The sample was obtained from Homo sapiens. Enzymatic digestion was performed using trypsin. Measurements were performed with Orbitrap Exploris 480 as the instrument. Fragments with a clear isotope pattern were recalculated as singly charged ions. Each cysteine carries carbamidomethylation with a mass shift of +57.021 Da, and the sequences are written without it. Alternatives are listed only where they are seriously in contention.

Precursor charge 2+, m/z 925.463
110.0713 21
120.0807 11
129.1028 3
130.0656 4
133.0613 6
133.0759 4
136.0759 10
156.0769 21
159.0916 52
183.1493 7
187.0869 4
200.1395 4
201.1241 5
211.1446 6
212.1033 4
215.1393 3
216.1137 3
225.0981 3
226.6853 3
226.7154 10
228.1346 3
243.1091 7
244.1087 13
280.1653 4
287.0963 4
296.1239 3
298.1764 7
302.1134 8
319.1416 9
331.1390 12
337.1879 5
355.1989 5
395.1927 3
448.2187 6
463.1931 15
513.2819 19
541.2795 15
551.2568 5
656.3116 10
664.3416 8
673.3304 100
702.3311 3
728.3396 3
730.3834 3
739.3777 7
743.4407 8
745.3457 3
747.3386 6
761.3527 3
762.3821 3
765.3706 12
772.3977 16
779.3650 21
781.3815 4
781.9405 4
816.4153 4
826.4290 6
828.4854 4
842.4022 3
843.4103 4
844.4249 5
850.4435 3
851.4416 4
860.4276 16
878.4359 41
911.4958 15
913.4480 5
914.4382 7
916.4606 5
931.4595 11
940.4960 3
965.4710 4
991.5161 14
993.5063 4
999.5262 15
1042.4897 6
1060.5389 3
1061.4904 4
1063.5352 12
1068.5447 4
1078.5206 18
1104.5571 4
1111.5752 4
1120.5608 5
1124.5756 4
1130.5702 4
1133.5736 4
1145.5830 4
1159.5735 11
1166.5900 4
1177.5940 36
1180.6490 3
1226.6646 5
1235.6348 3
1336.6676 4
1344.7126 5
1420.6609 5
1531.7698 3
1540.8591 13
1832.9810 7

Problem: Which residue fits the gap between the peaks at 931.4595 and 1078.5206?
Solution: For a gap of 147.0611, the match is phenylalanine (F), with residue mass 147.0684.

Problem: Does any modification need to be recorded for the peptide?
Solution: Nope.

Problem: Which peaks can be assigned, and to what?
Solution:
133.0613  y1+
319.1416  y2+
463.1931  y4+
673.3304  y6+
772.3977  y7+
448.2187  b4+
761.3527  b7+
860.4276  b8+
931.4595  b9+
1078.5206  b10+
1177.5940  b11+
1531.7698  b15+
302.1134  y2-NH3+
656.3116  y6-NH3+
842.4022  b8-H2O+
913.4480  b9-H2O+
914.4382  b9-NH3+
1061.4904  b10-NH3+
1159.5735  b11-H2O+
916.4606  prec-H2O++
183.1493  int(PI-CO)
201.1241  int(TV)
211.1446  int(PI)
212.1033  int(NP)
216.1137  int(GW-CO)
244.1087  int(GW)
280.1653  int(PIS-H2O)
298.1764  int(PIS)
331.1390  int(SGW)
355.1989  int(PISG)
541.2795  int(PISGW)
120.0807  imm. F
136.0759  imm. Y
159.0916  imm. W

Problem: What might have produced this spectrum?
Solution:
* IGYNPDTVAFVPISGWN, 99%

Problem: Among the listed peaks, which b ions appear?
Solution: b4, b7, b8, b9, b10, b11 and b15.

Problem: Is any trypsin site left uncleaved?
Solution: Count: 0.

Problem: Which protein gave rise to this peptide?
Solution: Elongation factor 1-alpha 1 (EEF1A1, P68104), residues 181 to 197 (shared; other genes: 1).